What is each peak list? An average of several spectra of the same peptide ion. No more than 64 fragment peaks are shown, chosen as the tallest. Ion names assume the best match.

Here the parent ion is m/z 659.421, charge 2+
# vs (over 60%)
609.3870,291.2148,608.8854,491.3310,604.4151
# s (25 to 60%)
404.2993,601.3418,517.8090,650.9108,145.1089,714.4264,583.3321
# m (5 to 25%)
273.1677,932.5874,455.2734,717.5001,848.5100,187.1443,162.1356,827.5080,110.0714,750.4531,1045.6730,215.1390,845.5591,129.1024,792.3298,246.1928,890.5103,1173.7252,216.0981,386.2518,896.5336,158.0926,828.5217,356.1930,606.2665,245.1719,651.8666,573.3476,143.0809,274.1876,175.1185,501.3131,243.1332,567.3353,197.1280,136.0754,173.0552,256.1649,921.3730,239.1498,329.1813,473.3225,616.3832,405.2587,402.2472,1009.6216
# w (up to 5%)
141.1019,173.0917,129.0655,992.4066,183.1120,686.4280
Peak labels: cleaved tag 145.1089; internal SQ 216.0981; a1 245.1719; b1 273.1677; y1-NH3 274.1876; y1 291.2148; internal ISQ 329.1813; b2 386.2518; y2 404.2993; b3-H2O 455.2734; y3-H2O 473.3225; y3 491.3310; a4 573.3476; b4-H2O 583.3321; b4 601.3418; y4 604.4151; p-NH3^2+ 650.9108; a5 686.4280; b5 714.4264; y5 717.5001; b6 827.5080; b6 isotope 828.5217; y6 845.5591; b7-H2O 896.5336; y7 932.5874; b8-H2O 1009.6216; y8 1045.6730
Candidates, best first: {"(itraq4)-QISQILSIK(itraq4)": "99%"}
Mods: an iTRAQ 4-plex tag on the N-terminus and an iTRAQ 4-plex tag on K9; Molecular formula: C54[13C]6H108N14[15N]2O16; Calculated monoisotopic mass: 1316.8271 Da; Bonds covered: 8 of 8

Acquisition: The sample was prepared from Plasmodium falciparum. The fragmentation method was HCD.